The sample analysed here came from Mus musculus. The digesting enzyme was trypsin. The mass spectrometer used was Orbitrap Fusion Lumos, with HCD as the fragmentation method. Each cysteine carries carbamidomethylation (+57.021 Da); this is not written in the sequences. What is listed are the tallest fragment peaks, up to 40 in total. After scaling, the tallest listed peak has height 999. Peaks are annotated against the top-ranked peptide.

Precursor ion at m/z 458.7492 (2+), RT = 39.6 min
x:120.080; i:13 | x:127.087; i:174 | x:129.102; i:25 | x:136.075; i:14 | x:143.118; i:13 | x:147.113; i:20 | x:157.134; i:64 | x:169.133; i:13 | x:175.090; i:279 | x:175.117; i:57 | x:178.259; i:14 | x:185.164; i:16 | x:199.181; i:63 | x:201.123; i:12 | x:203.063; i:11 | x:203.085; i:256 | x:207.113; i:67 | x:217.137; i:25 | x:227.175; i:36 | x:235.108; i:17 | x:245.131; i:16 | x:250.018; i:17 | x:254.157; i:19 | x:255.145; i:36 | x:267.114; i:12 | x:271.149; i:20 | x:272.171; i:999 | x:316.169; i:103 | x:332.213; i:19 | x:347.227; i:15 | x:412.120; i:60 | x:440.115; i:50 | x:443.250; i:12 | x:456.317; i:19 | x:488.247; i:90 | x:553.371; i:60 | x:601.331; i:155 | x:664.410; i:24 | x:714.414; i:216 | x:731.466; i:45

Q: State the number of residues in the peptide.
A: Length: 8 residues.

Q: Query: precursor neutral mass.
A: 915.484 Da, the result of (m/z minus 1.00728) times 2.

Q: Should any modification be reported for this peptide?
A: Nope.

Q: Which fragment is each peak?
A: 175.117 (y1), 272.171 (y2), 488.247 (y4), 601.331 (y5), 714.414 (y6), 203.085 (b2), 316.169 (b3), 255.145 (y2-NH3), 175.090 (a2), 199.181 (internal LL-CO), 217.137 (internal ML-CO), 227.175 (internal LL), 245.131 (internal ML), 443.250 (internal LLTD)

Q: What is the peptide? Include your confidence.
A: AMLLTDPR (prob. 99%)